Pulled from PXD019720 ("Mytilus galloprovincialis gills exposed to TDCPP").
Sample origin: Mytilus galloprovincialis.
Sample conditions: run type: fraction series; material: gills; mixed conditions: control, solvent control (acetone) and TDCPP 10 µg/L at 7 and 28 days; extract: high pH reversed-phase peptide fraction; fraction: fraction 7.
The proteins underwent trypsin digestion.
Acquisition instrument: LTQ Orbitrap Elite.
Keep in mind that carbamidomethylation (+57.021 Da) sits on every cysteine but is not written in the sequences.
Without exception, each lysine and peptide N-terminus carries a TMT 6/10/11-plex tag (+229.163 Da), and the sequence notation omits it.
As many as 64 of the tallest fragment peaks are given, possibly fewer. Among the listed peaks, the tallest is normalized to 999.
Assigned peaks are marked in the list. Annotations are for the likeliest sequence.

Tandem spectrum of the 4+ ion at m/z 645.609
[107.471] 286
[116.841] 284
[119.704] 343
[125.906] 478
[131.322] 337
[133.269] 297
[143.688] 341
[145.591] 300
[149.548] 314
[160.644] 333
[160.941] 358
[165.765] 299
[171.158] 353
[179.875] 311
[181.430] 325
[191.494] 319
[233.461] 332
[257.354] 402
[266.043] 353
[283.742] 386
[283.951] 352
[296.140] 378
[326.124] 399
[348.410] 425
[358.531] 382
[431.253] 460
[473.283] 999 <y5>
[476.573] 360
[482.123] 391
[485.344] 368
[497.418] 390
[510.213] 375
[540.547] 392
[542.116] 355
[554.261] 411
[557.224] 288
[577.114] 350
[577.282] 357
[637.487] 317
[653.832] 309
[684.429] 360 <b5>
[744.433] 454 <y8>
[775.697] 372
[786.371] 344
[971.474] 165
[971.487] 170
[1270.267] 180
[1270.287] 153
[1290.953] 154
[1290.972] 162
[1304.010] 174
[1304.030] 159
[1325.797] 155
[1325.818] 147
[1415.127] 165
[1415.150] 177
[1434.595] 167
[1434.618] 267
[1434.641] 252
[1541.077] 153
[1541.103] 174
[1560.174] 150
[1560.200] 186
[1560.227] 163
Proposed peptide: ANIVGPWIENQLDGVASIGVAAR
Match probability: 60%
Precursor neutral mass: 2578.407 Da